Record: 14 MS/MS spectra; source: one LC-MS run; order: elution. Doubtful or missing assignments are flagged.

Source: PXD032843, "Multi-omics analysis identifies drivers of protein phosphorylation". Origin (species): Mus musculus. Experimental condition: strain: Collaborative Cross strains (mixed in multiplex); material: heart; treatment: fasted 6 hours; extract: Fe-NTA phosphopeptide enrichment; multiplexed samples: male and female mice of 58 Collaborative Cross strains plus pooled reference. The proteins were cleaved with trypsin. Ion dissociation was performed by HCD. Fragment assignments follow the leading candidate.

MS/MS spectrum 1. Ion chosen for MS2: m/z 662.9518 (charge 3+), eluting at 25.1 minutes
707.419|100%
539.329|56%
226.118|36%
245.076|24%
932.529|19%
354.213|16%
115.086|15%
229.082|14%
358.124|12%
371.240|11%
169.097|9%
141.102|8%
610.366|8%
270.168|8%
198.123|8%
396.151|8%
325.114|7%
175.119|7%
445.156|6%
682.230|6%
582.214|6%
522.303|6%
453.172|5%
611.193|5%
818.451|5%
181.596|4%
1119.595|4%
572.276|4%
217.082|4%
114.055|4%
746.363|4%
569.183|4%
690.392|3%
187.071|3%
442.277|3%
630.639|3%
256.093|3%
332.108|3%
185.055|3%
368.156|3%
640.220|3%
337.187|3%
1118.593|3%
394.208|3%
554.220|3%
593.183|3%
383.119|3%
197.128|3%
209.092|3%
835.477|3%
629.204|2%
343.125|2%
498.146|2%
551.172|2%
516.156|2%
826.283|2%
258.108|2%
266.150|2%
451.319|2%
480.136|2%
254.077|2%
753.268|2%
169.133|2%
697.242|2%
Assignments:
mz,ion
175.119,y1
371.240,y3
442.277,y4
539.329,y5
270.168,y5(2+)
610.366,y6
707.419,y7
354.213,y7(2+)
835.477,y8
932.529,y9
1118.593,y11
114.055,b1
229.082,b2
358.124,b3
445.156,b4
522.303,y5-NH3
690.392,y7-NH3
818.451,y8-NH3
629.204,b6-H3PO4
141.102,internal PA-CO
169.097,internal PA
169.133,internal PV-CO
187.071,internal DA
197.128,internal PV
198.123,internal PQ-CO
217.082,internal ES
226.118,internal PQ
245.076,internal DE
258.108,internal DAA
266.150,internal PAP
332.108,internal DES
337.187,internal PAPA
394.208,internal PQPA
Suggested sequence: [Acetyl]-ADESS[Phospho]DAAGEPQPAPAPVR
Est. probability: 0.95
Lower-ranked matches: [Acetyl]-ADES[Phospho]SDAAGEPQPAPAPVR - 0.05
Error: -1.6 ppm

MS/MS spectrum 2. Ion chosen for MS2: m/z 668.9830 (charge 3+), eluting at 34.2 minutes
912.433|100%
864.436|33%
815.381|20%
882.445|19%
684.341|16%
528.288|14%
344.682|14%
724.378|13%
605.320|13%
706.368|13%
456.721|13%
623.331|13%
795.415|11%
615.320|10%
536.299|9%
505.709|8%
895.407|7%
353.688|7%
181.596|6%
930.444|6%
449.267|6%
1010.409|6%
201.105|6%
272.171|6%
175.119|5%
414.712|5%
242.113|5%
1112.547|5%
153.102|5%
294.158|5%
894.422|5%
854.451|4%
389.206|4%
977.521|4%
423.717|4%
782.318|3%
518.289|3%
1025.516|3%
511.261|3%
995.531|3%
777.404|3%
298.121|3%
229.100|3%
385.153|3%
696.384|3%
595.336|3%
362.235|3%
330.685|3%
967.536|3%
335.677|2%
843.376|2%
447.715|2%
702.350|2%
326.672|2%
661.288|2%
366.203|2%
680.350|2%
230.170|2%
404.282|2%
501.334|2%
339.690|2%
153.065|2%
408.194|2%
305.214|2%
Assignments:
mz,ion
175.119,y1
528.288,y4
615.320,y5
782.318,y6
1010.409,y8
505.709,y8(2+)
362.235,b1
449.267,b2
536.299,b3
623.331,b4
724.378,b5
795.415,b6
882.445,b7
995.531,b8
511.261,y4-NH3
684.341,y6-H3PO4
815.381,y7-H3PO4
408.194,y7-H3PO4(2+)
912.433,y8-H3PO4
456.721,y8-H3PO4(2+)
1025.516,y9-H3PO4
1112.547,y10-H3PO4
518.289,b3-H2O
605.320,b4-H2O
706.368,b5-H2O
777.404,b6-H2O
864.436,b7-H2O
977.521,b8-H2O
595.336,a4
696.384,a5
854.451,a7
967.536,a8
201.105,internal PM-CO
229.100,internal PM
305.214,intact tag
Suggested sequence: [TMTpro]-GSSSTASLPMS[Phospho]SPQQR
Est. probability: 0.85
Lower-ranked matches: [TMTpro]-GSSSTASLPMSS[Phospho]PQQR - 0.10
Error: -1.8 ppm

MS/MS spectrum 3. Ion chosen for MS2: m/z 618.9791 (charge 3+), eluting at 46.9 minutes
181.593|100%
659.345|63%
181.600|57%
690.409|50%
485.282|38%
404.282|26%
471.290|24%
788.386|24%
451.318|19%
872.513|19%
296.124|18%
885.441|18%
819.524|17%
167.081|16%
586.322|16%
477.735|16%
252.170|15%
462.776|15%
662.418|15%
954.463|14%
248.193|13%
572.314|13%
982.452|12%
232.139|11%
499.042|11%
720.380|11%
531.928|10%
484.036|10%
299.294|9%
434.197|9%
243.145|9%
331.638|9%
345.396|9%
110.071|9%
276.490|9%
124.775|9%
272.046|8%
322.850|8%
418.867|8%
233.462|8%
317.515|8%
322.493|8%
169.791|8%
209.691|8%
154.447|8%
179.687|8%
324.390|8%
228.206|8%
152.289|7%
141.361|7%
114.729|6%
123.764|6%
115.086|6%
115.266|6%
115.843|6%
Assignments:
mz,ion
232.139,y2
485.282,y5
243.145,y5(2+)
572.314,y6
659.345,y7
788.386,y8
885.441,y9
404.282,b1
690.409,b4
954.463,y10-H3PO4
477.735,y10-H3PO4(2+)
872.513,b6-H3PO4
662.418,a4
586.322,parent-H3PO4(3+)
Suggested sequence: [TMTpro]-VTNAIS[Phospho]PESSPGVGR
Est. probability: 0.99
Error: -2.9 ppm

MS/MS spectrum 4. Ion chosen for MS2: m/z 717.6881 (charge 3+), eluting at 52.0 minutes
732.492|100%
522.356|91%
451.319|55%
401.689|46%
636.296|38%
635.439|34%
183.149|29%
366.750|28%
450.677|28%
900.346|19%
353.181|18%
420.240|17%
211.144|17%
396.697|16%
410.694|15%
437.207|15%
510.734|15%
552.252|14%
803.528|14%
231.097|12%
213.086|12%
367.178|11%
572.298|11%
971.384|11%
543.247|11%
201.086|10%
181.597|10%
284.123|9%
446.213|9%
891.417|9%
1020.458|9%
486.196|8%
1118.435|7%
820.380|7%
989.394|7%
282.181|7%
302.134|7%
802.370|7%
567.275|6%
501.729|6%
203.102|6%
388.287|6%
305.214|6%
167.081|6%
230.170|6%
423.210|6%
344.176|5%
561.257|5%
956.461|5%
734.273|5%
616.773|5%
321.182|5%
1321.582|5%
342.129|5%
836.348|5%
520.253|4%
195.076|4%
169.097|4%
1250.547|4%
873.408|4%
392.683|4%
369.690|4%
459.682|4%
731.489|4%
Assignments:
mz,ion
451.319,y1
522.356,y2
635.439,y3
732.492,y4
366.750,y4(2+)
803.528,y5
420.240,b1
567.275,b2
734.273,b3
989.394,b6
1118.435,b7
636.296,b3-H3PO4
820.380,b5-H3PO4
900.346,b5-H2O
891.417,b6-H3PO4
971.384,b6-H2O
1020.458,b7-H3PO4
1250.547,b9-H3PO4
1321.582,b10-H3PO4
169.097,internal AP
183.149,internal PL-CO
201.086,internal AE
203.102,internal ET-CO
211.144,internal PL
213.086,internal ET-H2O
231.097,internal ET
282.181,internal APL
284.123,internal AET-H2O
302.134,internal AET
305.214,intact tag
Suggested sequence: [TMTpro]-DM[Oxidation]S[Phospho]PSAETEAPLAK[TMTpro]
Est. probability: 0.99
Error: -1.8 ppm

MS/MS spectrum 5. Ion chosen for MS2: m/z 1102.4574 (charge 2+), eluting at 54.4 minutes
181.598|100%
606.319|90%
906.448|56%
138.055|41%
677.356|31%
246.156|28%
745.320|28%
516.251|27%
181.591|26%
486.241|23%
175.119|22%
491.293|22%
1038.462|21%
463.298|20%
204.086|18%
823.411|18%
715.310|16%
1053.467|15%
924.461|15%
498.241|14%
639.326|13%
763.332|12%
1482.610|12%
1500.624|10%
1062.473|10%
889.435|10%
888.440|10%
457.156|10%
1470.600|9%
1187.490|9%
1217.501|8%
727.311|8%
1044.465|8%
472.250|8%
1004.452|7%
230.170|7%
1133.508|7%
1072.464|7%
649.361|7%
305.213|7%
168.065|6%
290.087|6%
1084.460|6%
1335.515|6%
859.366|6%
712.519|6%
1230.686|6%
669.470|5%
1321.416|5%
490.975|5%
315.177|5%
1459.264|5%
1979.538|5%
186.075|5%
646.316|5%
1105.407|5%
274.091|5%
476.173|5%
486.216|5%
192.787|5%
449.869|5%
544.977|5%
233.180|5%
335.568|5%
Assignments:
mz,ion
175.119,y1
246.156,y2
491.293,b1
606.319,b2
677.356,b3
889.435,b5
1133.508,b7
315.177,y3-H3PO4
516.251,y5-H3PO4
745.320,y7-H3PO4
1217.501,y11-H3PO4
1500.624,y14-H3PO4
463.298,a1
649.361,a3
1053.467,parent-H3PO4(2+)
457.156,internal PDDE
305.213,intact tag
Suggested sequence: [TMTpro]-WDAPDDELDNDNSS[Phospho]AR
Est. probability: 0.95
Lower-ranked matches: [TMTpro]-WDAPDDELDNDNS[Phospho]SAR - 0.05
Error: -1.1 ppm

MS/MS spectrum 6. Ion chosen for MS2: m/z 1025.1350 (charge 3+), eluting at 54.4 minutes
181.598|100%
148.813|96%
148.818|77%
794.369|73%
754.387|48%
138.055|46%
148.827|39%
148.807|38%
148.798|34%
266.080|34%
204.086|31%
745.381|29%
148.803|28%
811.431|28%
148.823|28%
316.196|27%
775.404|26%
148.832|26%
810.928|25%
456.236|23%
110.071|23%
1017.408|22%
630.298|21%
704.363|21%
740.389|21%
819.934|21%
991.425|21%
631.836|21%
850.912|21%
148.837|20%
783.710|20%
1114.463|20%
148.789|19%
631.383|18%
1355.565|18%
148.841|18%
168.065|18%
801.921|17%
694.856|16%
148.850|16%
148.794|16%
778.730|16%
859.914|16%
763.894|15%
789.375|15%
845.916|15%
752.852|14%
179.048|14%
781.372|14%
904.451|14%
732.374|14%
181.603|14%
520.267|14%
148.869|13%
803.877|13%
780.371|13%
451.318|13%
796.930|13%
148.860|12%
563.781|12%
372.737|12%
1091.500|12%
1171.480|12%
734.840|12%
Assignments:
mz,ion
179.048,y1
266.080,y2
1017.408,y9
1114.463,y10
1171.480,y11
1355.565,y13
734.840,y14(2+)
752.852,b11(2+)
859.914,b13(2+)
631.383,b3-H3PO4
316.196,b3-H3PO4(2+)
372.737,b4-H3PO4(2+)
456.236,b5-H2O(2+)
520.267,b6-H2O(2+)
563.781,b7-H2O(2+)
631.836,b9-H3PO4(2+)
754.387,b12-H3PO4(2+)
794.369,b12-H2O(2+)
810.928,b13-H3PO4(2+)
850.912,b13-H2O(2+)
110.071,immonium H
811.431,b13-H3PO4(2+) 13C
Suggested sequence: [TMTpro]-S[Phospho]RTLSQSSESGTLPSGPPGHTMEVSC[Carbamidomethyl]
Est. probability: 0.60
Lower-ranked matches: [TMTpro]-SRT[Phospho]LSQSSESGTLPSGPPGHTMEVSC[Carbamidomethyl] - 0.25

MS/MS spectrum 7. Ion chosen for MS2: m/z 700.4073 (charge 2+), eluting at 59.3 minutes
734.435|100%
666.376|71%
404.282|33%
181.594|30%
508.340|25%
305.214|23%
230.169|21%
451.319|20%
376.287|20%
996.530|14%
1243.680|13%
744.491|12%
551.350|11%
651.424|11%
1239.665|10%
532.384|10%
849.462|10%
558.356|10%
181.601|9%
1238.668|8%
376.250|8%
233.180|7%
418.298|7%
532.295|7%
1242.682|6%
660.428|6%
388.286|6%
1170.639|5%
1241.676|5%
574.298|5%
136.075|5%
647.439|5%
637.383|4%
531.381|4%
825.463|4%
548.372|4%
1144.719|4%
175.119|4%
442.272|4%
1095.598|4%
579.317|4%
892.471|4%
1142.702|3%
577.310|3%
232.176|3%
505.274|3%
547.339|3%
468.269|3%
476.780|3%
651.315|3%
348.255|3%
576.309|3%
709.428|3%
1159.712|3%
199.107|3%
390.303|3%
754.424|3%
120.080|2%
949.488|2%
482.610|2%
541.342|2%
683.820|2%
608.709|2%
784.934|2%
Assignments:
mz,ion
451.319,y1
508.340,y2
637.383,y3
734.435,y4
849.462,y5
996.530,y6
404.282,b1
551.350,b2
666.376,b3
892.471,b5
949.488,b6
376.287,a1
120.080,immonium F
305.214,intact tag
Suggested sequence: [TMTpro]-VFDPEGK[TMTpro]
Est. probability: 0.99
Error: -0.3 ppm

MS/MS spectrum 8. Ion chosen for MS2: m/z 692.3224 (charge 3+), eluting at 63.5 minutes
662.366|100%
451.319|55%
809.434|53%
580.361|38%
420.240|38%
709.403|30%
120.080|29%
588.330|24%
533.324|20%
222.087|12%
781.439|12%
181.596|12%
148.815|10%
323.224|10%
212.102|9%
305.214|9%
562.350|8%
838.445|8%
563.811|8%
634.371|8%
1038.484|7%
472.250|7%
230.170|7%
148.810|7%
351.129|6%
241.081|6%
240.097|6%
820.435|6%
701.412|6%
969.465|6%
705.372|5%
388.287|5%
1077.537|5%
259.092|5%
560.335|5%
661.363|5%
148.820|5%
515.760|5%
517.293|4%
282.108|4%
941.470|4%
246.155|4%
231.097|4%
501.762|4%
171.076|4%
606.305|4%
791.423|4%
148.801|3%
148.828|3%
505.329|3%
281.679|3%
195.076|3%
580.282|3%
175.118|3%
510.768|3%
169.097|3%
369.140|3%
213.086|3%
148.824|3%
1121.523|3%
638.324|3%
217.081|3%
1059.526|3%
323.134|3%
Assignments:
mz,ion
451.319,y1
580.361,y2
709.403,y3
838.445,y4
420.240,b1
533.324,b2
662.366,b3
809.434,b4
969.465,b5
562.350,y2-H2O
281.679,y2-H2O(2+)
820.435,y4-H2O
791.423,b4-H2O
1038.484,b6-H3PO4
505.329,a2
634.371,a3
781.439,a4
941.470,a5
213.086,internal TE-H2O
231.097,internal TE
241.081,internal EE-H2O
259.092,internal EE
120.080,immonium F
305.214,intact tag
Suggested sequence: [TMTpro]-DLEFC[Carbamidomethyl]S[Phospho]TEEEK[TMTpro]
Est. probability: 0.80
Lower-ranked matches: [TMTpro]-DLEFC[Carbamidomethyl]ST[Phospho]EEEK[TMTpro] - 0.15

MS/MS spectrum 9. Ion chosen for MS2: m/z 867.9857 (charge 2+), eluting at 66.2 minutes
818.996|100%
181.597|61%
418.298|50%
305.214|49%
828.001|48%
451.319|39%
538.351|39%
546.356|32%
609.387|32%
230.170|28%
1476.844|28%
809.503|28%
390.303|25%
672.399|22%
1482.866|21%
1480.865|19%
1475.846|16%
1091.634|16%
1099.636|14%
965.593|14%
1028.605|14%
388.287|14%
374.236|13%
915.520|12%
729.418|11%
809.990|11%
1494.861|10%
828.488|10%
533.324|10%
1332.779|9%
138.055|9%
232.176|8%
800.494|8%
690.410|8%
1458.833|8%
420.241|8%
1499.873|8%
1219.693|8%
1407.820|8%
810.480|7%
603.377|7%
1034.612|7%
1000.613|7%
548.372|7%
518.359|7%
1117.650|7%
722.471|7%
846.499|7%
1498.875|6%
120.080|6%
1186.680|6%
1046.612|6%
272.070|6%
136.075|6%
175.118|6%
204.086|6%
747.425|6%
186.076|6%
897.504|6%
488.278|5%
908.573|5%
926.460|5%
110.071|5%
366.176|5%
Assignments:
mz,ion
451.319,y1
538.351,y2
609.387,y3
722.471,y4
809.503,y5
908.573,y6
965.593,y7
418.298,b1
546.356,b2
603.377,b3
926.460,b6
1034.612,y8-H3PO4
1091.634,y9-H3PO4
1219.693,y10-H3PO4
672.399,b4-H3PO4
729.418,b5-H3PO4
828.488,b6-H3PO4
915.520,b7-H3PO4
1028.605,b8-H3PO4
1099.636,b9-H3PO4
1186.680,b10-H3PO4
390.303,a1
518.359,a2
818.996,parent-H3PO4(2+)
305.214,intact tag
Suggested sequence: [TMTpro]-LQGS[Phospho]GVSLASK[TMTpro]
Est. probability: 0.99
Error: -0.3 ppm

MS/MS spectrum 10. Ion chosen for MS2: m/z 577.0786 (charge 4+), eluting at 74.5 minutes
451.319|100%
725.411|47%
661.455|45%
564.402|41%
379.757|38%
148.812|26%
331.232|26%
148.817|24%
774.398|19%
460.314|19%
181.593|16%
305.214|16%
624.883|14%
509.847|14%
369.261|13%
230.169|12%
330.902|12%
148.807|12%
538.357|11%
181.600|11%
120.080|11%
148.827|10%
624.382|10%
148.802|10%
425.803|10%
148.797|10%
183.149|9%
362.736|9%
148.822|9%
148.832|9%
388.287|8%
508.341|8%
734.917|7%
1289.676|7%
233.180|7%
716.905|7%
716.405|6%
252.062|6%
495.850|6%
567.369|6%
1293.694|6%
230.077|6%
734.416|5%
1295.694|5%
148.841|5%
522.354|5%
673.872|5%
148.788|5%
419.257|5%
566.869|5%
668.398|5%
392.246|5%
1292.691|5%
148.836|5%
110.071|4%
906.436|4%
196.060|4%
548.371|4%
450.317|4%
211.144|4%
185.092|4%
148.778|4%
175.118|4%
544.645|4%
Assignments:
mz,ion
451.319,y1
564.402,y2
661.455,y3
331.232,y3(2+)
379.757,y4(2+)
369.261,b1(2+)
425.803,b2(2+)
774.398,b9(2+)
460.314,b3-H3PO4(2+)
509.847,b4-H3PO4(2+)
538.357,b5-H3PO4(2+)
566.869,b6-H3PO4(2+)
624.382,b7-H3PO4(2+)
725.411,b9-H3PO4(2+)
183.149,internal PL-CO
211.144,internal PL
230.077,internal GGD
305.214,intact tag
567.369,b6-H3PO4(2+) 13C
624.883,b7-H3PO4(2+) 13C
Suggested sequence: [TMTpro]-K[TMTpro]LS[Phospho]VGGDSDPPLK[TMTpro]
Est. probability: 0.99
Error: -2.6 ppm

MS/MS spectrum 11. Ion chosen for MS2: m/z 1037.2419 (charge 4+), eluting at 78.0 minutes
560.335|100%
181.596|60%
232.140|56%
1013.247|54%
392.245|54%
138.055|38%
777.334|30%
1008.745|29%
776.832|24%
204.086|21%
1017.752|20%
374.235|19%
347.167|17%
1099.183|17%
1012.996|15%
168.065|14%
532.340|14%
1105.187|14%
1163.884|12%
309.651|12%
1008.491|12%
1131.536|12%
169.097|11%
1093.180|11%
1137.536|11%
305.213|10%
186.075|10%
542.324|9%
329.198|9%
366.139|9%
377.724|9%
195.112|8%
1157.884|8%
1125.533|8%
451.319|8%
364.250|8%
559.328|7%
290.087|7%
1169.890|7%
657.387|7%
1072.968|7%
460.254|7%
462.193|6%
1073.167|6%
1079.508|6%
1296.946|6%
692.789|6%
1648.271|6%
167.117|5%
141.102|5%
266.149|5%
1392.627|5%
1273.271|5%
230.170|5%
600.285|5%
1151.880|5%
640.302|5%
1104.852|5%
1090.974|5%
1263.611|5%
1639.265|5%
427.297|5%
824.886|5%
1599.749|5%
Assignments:
mz,ion
232.140,y2
347.167,y3
462.193,y4
309.651,y5(2+)
692.789,y13(2+)
776.832,y15(2+)
392.245,b1
560.335,b3
657.387,b4
600.285,y5-H2O
542.324,b3-H2O
364.250,a1
532.340,a3
266.149,internal PAP
460.254,internal PAPPP
305.213,intact tag
777.334,y15(2+) 13C
Suggested sequence: [TMTpro]-SPAPPPPAVFPAARPEPGEGLSS[Phospho]PAGGSYETGDRDDGR
Est. probability: 0.50
Lower-ranked matches: [TMTpro]-SPAPPPPAVFPAARPEPGEGLS[Phospho]SPAGGSYETGDRDDGR - 0.05

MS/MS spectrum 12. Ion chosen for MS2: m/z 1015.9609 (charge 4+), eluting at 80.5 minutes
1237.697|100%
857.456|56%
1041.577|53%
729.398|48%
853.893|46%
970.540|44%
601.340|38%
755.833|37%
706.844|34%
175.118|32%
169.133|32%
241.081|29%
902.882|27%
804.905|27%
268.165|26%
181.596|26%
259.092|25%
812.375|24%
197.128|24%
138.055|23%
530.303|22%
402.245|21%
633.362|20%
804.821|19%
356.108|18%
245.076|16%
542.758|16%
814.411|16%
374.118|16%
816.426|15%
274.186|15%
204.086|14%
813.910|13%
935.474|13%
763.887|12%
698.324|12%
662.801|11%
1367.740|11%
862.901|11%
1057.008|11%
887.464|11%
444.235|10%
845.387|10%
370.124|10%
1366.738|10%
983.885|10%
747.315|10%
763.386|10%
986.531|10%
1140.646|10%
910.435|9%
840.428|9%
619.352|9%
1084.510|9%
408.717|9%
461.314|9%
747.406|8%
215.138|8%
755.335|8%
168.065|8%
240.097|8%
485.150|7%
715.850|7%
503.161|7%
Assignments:
mz,ion
175.118,y1
274.186,y2
402.245,y3
530.303,y4
601.340,y5
729.398,y6
857.456,y7
970.540,y8
1041.577,y9
1140.646,y10
1237.697,y11
619.352,y11(2+)
1366.738,y12
461.314,b1
840.428,y7-NH3
816.426,b5-NH3
408.717,b5-NH3(2+)
887.464,b6-NH3
444.235,b6-NH3(2+)
986.531,b7-NH3
662.801,b10-NH3(2+)
698.324,b11-NH3(2+)
755.335,b12-H2O(2+)
755.833,b12-NH3(2+)
812.375,b13-NH3(2+)
902.882,b14-NH3(2+)
169.133,internal PV-CO
197.128,internal PV
241.081,internal EE-H2O
245.076,internal ED
259.092,internal EE
268.165,internal PVA
356.108,internal EED-H2O
374.118,internal EED
503.161,internal EEDE
1367.740,y12 13C
Suggested sequence: [TMTpro]-RGNNSAVGS[Phospho]NADLT[Phospho]IEEDEEEEPVALQQAQQVR
Est. probability: 0.75
Lower-ranked matches: [TMTpro]-RGNNS[Phospho]AVGS[Phospho]NADLTIEEDEEEEPVALQQAQQVR - 0.10

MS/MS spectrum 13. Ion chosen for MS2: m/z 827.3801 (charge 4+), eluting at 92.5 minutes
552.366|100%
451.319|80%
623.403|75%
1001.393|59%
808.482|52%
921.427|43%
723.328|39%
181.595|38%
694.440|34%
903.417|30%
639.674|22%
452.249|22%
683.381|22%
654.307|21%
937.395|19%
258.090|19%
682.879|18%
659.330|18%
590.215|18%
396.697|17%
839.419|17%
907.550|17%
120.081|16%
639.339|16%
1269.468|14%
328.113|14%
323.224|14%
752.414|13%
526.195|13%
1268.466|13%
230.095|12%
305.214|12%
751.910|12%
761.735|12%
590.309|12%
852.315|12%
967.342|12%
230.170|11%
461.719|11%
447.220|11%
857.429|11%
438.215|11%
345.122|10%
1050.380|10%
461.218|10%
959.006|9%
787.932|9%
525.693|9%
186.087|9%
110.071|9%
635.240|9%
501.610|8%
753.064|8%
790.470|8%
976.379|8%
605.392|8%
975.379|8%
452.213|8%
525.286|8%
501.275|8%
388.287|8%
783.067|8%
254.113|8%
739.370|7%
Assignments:
mz,ion
451.319,y1
552.366,y2
623.403,y3
694.440,y4
808.482,y5
907.550,y6
452.249,b1
654.307,b3
605.392,y3-H2O
790.470,y5-H2O
590.309,b3-CH4SO
723.328,b4-H3PO4
921.427,b6-H3PO4
1001.393,b6-H2O
186.087,internal NA
230.095,internal PC[Carbamidomethyl]-CO
258.090,internal PC[Carbamidomethyl]
345.122,internal PC[Carbamidomethyl]S
120.081,immonium F
305.214,intact tag
Suggested sequence: [TMTpro]-M[Oxidation]SDS[Phospho]PTPC[Carbamidomethyl]SGSSFEDTEALVNAATK[TMTpro]
Est. probability: 0.85
Error: -1.6 ppm

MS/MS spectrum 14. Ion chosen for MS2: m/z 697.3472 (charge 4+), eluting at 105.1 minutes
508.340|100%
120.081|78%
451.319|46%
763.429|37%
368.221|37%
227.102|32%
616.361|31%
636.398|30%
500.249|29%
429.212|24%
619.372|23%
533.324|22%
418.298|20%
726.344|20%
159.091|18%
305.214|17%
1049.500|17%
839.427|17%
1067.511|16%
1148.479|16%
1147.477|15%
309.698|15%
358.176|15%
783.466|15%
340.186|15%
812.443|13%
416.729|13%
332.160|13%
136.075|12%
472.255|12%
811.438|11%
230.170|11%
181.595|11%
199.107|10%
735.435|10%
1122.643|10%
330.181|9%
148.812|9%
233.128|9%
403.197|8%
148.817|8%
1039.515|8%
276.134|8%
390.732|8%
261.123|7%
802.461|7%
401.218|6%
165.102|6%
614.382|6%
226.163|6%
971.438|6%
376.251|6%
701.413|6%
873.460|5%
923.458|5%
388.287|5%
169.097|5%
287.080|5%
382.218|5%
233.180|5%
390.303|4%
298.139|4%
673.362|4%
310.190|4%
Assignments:
mz,ion
451.319,y1
226.163,y1(2+)
508.340,y2
636.398,y3
783.466,y4
1122.643,y7
418.298,b1
533.324,b2
619.372,y3-NH3
310.190,y3-NH3(2+)
616.361,b3-H3PO4
763.429,b4-H3PO4
923.458,b5-H3PO4
1067.511,b7-H3PO4
1147.477,b7-H2O
390.303,a1
169.097,internal AP
199.107,internal PE-CO
227.102,internal PE
233.128,internal PY-CO
261.123,internal PY
276.134,internal FQ
298.139,internal APE
332.160,internal PYA
340.186,internal PEL
358.176,internal PPY
403.197,internal PYAA
429.212,internal PPYA
500.249,internal PPYAA
120.081,immonium F
136.075,immonium Y
305.214,intact tag
1148.479,b7-H2O 13C
Suggested sequence: [TMTpro]-LDT[Phospho]FC[Carbamidomethyl]GSPPYAAPELFQGK[TMTpro]
Est. probability: 0.99
Error: -3.1 ppm